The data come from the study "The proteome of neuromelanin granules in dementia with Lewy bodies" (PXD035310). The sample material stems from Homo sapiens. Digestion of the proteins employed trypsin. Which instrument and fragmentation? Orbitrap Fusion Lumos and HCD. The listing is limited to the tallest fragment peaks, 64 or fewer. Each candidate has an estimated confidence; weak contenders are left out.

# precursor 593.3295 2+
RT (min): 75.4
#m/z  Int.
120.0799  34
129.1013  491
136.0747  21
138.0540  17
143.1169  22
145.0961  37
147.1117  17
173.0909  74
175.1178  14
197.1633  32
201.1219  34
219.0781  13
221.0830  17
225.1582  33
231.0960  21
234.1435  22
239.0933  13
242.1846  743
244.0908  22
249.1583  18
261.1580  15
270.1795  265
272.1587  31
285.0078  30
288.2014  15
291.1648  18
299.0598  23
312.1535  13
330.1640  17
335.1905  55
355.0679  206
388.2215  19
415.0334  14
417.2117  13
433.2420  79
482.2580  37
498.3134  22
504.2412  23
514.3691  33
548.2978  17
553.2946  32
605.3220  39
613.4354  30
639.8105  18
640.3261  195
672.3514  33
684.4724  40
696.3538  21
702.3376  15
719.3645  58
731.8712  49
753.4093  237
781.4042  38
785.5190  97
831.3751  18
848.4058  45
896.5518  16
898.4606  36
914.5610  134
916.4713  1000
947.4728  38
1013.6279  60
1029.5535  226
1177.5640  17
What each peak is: 120.0799 [imm F]; 129.1013 [a1]; 136.0747 [imm Y]; 147.1117 [y1]; 201.1219 [LS internal]; 234.1435 [y2]; 242.1846 [a2]; 270.1795 [b2]; 272.1587 [LSA internal]; 312.1535 [y6-NH3++]; 335.1905 [y3]; 433.2420 [b3]; 482.2580 [y4]; 553.2946 [y5]; 640.3261 [y6]; 753.4093 [y7]; 898.4606 [y8-H2O]; 916.4713 [y8]; 1029.5535 [y9]
Call: (cam)-VLYLSAFTSK [fairly high]
PTMs: carbamidomethylation on the N-terminus
Formula: C56H88N12O16
Theoretical neutral mass: 1184.6441 Da
Precursor mass error: +0.3 ppm
Backbone bonds with an ion: 9 of 9
From protein: Thy-1 membrane glycoprotein (THY1, P04216)
Protein positions: 88-97
Organism: Homo sapiens
Observed mass: 1184.644 Da
Residues whose order the peaks leave open: none